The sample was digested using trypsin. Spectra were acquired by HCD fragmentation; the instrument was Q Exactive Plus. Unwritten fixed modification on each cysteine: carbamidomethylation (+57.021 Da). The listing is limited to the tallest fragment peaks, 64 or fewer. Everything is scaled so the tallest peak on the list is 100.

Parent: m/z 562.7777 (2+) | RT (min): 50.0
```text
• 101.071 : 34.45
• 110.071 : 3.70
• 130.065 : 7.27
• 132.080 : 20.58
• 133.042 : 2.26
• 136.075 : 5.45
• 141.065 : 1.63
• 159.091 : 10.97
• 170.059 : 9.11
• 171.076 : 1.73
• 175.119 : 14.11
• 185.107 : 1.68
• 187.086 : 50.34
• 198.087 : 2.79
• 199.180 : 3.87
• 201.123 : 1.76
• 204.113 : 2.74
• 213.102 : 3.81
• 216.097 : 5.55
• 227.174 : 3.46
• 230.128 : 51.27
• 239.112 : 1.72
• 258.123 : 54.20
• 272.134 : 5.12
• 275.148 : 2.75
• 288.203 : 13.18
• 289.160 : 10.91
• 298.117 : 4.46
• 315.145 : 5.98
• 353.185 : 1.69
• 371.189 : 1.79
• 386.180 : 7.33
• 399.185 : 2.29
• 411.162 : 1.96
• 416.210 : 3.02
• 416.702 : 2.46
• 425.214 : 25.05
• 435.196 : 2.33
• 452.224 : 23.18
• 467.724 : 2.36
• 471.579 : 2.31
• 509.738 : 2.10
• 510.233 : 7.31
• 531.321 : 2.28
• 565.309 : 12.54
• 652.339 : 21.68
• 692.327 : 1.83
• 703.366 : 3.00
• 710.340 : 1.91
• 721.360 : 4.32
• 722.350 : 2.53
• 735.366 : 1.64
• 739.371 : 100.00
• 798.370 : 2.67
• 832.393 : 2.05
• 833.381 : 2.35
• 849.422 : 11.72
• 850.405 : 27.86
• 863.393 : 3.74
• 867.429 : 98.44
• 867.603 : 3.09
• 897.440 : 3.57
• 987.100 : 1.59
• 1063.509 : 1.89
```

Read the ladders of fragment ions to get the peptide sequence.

The precursor ion (m/z 562.7777, charge 2+) has a neutral mass of 1123.541 Da.

y ladder, read from the C-terminal end, beginning with water plus a proton (19.018):
y1 175.119: +156.101 = R
y2 289.160: +114.041 = N
y3 452.224: +163.064 = Y
y4 565.309: +113.085 = L/I
y5 652.339: +87.030 = S
y6 739.371: +87.032 = S
y7 867.429: +128.058 = Q
Gap between the last y ion and the whole peptide (MH+): 257.12 = a mass that would fit A + W, or E + K, or E + Q

From a start of one proton (1.007), the b ions read from the N-terminal end:
b2 258.123: +257.116 = a mass that would fit A + W, or E + Q
b3 386.180: +128.057 = Q

Combined: <257.116>QSSLYNR. These steps give only the mass of each gap. L = Leu or Ile.

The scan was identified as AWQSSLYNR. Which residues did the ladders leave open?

The gap of 257.116 is AW, calculated 257.116.
Whole peptide: calculated 1123.541 Da, measured 1123.541.

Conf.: very strong
Matched peaks: 101.071 [Q immonium], 136.075 [Y immonium], 159.091 [W immonium], 175.119 [y1+], 198.087 [int. QS-H2O], 201.123 [int. SL], 216.097 [int. QS], 230.128 [a2+], 258.123 [b2+], 272.134 [y2-NH3+], 289.160 [y2+], 315.145 [int. WQ], 386.180 [b3+], 416.210 [int. QSSL], 425.214 [y7-H2O++], 435.196 [y3-NH3+], 452.224 [y3+], 565.309 [y4+], 652.339 [y5+], 721.360 [y6-H2O+], 722.350 [y6-NH3+], 739.371 [y6+], 849.422 [y7-H2O+], 850.405 [y7-NH3+], 867.429 [y7+]